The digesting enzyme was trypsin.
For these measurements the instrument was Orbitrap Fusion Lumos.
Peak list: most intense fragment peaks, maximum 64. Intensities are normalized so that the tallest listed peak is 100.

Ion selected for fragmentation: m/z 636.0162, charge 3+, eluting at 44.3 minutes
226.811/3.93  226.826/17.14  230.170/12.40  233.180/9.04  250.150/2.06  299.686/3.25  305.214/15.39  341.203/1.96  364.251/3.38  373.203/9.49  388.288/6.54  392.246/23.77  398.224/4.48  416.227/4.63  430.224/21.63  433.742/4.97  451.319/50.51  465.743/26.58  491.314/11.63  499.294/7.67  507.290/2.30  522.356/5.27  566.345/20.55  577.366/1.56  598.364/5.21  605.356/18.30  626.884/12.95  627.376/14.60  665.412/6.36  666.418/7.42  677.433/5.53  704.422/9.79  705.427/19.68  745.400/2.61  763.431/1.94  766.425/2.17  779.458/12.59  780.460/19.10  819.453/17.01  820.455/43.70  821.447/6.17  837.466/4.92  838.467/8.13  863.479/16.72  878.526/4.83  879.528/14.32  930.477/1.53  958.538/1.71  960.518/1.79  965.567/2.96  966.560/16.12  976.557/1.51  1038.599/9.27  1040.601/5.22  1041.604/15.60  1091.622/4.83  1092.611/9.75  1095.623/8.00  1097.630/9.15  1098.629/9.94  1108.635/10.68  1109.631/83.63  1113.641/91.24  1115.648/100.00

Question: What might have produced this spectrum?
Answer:
1. [TMTpro]-GHVM[Oxidation]NALPEDAK[TMTpro] (0.99)

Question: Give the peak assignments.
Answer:
m/z 451.319: y1
m/z 522.356: y2
m/z 766.425: y4
m/z 863.479: y5
m/z 976.557: y6
m/z 499.294: b2
m/z 250.150: b2 2+
m/z 598.364: b3
m/z 299.686: b3 2+
m/z 745.400: b4
m/z 373.203: b4 2+
m/z 430.224: b5 2+
m/z 930.477: b6
m/z 465.743: b6 2+
m/z 305.214: cleaved tag

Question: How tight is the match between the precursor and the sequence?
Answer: Error -0.4 ppm vs. calculated m/z 636.0165.